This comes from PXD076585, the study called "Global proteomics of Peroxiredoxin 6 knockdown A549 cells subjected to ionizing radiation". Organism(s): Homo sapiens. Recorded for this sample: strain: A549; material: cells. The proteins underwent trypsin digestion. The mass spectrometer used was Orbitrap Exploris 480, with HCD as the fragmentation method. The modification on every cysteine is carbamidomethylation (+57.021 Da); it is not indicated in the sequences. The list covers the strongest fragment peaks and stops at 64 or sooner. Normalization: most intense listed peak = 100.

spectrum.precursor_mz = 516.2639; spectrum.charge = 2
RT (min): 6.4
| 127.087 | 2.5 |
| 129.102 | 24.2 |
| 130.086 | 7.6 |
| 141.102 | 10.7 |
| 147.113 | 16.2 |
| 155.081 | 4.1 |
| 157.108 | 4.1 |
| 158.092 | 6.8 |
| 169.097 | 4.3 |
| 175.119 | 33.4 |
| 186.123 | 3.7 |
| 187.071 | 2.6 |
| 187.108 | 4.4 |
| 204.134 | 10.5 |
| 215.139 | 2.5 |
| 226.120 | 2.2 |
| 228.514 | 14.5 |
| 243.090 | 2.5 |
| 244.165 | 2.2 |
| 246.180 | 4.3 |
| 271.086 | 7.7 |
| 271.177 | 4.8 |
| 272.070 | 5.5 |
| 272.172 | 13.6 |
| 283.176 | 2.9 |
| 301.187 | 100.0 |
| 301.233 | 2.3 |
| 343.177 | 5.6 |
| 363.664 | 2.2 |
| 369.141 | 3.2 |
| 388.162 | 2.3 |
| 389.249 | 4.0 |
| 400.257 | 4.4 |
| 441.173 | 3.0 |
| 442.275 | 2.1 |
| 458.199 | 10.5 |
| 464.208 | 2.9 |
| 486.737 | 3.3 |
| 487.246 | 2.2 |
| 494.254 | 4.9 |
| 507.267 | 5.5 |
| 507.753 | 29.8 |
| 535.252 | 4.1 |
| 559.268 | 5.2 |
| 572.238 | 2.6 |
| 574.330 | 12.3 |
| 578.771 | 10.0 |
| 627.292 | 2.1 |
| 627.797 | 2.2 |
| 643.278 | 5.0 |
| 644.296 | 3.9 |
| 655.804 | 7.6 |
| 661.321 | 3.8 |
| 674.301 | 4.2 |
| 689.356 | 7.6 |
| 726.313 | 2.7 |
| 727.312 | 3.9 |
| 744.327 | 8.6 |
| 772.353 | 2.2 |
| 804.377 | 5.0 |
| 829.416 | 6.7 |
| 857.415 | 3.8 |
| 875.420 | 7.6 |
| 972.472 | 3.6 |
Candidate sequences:
* RADDNATIR: 99%
Modified residues: none | Formula: C40H70N16O16 | Monoisotopic mass: 1030.5156 Da | Mass error: -2.2 ppm | Bonds covered: 8 of 8 | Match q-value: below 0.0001
Marked peaks:
| 127.087 | 2.5 | (none)
| 129.102 | 24.2 | (none)
| 130.086 | 7.6 | (none)
| 141.102 | 10.7 | (none)
| 147.113 | 16.2 | (none)
| 155.081 | 4.1 | (none)
| 157.108 | 4.1 | (y1-H2O)
| 158.092 | 6.8 | (y1-NH3)
| 169.097 | 4.3 | (none)
| 175.119 | 33.4 | (y1)
| 186.123 | 3.7 | (none)
| 187.071 | 2.6 | (none)
| 187.108 | 4.4 | (none)
| 204.134 | 10.5 | (none)
| 215.139 | 2.5 | (none)
| 226.120 | 2.2 | (none)
| 228.514 | 14.5 | (none)
| 243.090 | 2.5 | (none)
| 244.165 | 2.2 | (none)
| 246.180 | 4.3 | (none)
| 271.086 | 7.7 | (none)
| 271.177 | 4.8 | (y2-NH3)
| 272.070 | 5.5 | (none)
| 272.172 | 13.6 | (none)
| 283.176 | 2.9 | (none)
| 301.187 | 100.0 | (none)
| 301.233 | 2.3 | (none)
| 343.177 | 5.6 | (none)
| 363.664 | 2.2 | (b7-H2O 2+)
| 369.141 | 3.2 | (none)
| 388.162 | 2.3 | (none)
| 389.249 | 4.0 | (y3)
| 400.257 | 4.4 | (none)
| 441.173 | 3.0 | (b4-NH3)
| 442.275 | 2.1 | (y4-H2O)
| 458.199 | 10.5 | (b4)
| 464.208 | 2.9 | (none)
| 486.737 | 3.3 | (none)
| 487.246 | 2.2 | (none)
| 494.254 | 4.9 | (none)
| 507.267 | 5.5 | (none)
| 507.753 | 29.8 | (precursor-NH3 2+)
| 535.252 | 4.1 | (none)
| 559.268 | 5.2 | (none)
| 572.238 | 2.6 | (b5)
| 574.330 | 12.3 | (y5)
| 578.771 | 10.0 | (none)
| 627.292 | 2.1 | (none)
| 627.797 | 2.2 | (none)
| 643.278 | 5.0 | (b6)
| 644.296 | 3.9 | (none)
| 655.804 | 7.6 | (none)
| 661.321 | 3.8 | (none)
| 674.301 | 4.2 | (none)
| 689.356 | 7.6 | (y6)
| 726.313 | 2.7 | (b7-H2O)
| 727.312 | 3.9 | (none)
| 744.327 | 8.6 | (b7)
| 772.353 | 2.2 | (none)
| 804.377 | 5.0 | (y7)
| 829.416 | 6.7 | (a8)
| 857.415 | 3.8 | (b8)
| 875.420 | 7.6 | (y8)
| 972.472 | 3.6 | (none)